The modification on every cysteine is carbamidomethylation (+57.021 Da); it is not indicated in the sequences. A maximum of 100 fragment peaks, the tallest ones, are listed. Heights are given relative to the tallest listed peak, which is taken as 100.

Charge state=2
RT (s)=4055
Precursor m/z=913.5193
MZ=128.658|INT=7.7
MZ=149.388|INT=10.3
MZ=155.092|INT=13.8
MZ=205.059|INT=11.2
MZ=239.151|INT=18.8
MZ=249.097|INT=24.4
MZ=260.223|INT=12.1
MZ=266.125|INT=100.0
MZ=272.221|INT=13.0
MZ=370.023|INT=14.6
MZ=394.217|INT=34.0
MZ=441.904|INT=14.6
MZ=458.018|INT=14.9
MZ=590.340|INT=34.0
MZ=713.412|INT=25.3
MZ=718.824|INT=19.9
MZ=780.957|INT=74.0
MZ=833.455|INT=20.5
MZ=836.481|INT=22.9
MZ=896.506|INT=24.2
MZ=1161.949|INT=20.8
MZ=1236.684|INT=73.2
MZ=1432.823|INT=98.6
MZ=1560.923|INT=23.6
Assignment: HQKPVPALNQPGGIVE[+14.0157]K (25%); alternatively HQKPVPALNQPGGIVEK[+14.0157] (10%); alternatively anything else (65%)
Peaks accounted for (best match): 713.41 y7, 1236.68 y12, 1432.82 y14, 1560.92 y15, 780.96 y15(2+), 266.13 b2, 394.22 b3, 590.34 b5, 836.48 y16-17(2+), 249.10 b2-17

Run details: Digestion was done with trypsin. The fragmentation method was HCD, and the measurements were made on Q Exactive.